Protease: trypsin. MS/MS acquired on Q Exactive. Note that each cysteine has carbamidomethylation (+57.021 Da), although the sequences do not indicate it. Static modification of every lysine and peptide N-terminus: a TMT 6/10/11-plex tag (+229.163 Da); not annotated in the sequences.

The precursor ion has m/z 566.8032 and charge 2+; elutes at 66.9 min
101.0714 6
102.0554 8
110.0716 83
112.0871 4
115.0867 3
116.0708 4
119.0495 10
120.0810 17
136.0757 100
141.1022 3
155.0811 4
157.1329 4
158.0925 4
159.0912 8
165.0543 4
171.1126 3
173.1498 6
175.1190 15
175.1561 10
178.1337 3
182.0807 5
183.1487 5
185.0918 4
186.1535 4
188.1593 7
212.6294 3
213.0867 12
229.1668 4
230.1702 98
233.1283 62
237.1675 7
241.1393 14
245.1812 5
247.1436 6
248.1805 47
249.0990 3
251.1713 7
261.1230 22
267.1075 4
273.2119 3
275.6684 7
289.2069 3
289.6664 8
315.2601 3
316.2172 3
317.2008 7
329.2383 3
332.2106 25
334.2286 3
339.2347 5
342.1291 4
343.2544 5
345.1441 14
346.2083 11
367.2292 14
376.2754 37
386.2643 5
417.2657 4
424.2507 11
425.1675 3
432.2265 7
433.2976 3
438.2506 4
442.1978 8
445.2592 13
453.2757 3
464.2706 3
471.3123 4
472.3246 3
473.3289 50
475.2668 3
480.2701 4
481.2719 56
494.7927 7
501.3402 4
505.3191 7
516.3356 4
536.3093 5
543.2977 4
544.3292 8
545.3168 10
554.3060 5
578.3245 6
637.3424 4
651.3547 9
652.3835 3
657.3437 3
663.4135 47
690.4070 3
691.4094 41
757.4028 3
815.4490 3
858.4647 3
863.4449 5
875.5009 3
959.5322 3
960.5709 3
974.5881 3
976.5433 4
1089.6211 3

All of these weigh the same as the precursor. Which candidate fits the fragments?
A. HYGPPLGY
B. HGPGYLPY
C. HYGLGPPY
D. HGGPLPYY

D - HGGPLPYY.

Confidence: 0.99
Ion assignments: [(110.0716, "immonium H"), (136.0757, "immonium Y"), (182.0807, "y1"), (230.1702, "cleaved tag"), (289.6664, "b4^2"), (339.2347, "a1"), (345.1441, "y2"), (346.2083, "b5^2"), (367.2292, "b1"), (424.2507, "b2"), (442.1978, "y3"), (453.2757, "a3"), (481.2719, "b3"), (578.3245, "b4"), (663.4135, "a5"), (691.4094, "b5")]